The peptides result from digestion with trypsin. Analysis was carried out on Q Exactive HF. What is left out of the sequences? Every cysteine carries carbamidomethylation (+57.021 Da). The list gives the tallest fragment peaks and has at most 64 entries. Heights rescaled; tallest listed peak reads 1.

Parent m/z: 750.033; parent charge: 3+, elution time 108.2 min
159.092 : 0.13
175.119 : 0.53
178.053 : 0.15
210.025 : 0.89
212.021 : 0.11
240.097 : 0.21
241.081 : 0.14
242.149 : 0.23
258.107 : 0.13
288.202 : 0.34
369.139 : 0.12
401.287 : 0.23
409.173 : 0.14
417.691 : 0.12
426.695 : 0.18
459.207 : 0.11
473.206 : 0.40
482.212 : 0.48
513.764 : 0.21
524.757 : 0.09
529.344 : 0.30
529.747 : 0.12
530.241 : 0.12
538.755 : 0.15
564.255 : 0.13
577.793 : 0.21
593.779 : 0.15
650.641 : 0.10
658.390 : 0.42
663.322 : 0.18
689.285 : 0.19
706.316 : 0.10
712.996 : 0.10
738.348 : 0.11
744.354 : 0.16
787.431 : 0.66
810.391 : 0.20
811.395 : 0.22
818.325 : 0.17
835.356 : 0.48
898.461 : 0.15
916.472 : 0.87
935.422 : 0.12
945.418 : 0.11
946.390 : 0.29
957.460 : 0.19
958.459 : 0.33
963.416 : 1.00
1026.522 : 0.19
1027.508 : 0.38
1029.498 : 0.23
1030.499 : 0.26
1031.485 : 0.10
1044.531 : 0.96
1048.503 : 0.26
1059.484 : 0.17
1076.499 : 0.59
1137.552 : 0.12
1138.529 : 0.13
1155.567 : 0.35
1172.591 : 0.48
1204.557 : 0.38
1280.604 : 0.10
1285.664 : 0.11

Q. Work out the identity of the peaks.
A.
175.119,y1 +R
288.202,y2 +L
401.287,y3 +L
529.344,y4 +Q
658.390,y5 +E
787.431,y6 +E
916.472,y7 +E
1044.531,y8 +Q
1172.591,y9 +Q
1285.664,y10 +L
706.316,b5
835.356,b6 +E
963.416,b7 +Q
482.212,b7 2+
1076.499,b8 +L
538.755,b8 2+
1204.557,b9 +Q
898.461,y7-H2O
1026.522,y8-H2O
1027.508,y8-NH3
513.764,y8-H2O 2+
1155.567,y9-NH3
577.793,y9-H2O 2+
689.285,b5-NH3
818.325,b6-NH3
409.173,b6-H2O 2+
946.390,b7-NH3
473.206,b7-H2O 2+
529.747,b8-H2O 2+
530.241,b8-NH3 2+
593.779,b9-H2O 2+
935.422,a7
1048.503,a8
744.354,parent-NH3 3+
240.097,internal EQ-H2O
242.149,internal QL
258.107,internal EQ

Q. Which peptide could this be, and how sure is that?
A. QYREEEQLQQEEEQLLR [almost certain]
Apparently also in the isolation window: MSSYAFFVQTCR, 2+, precursor 748.84. Ions: y4 564.255, y5 663.322, y6 810.391, y7 957.460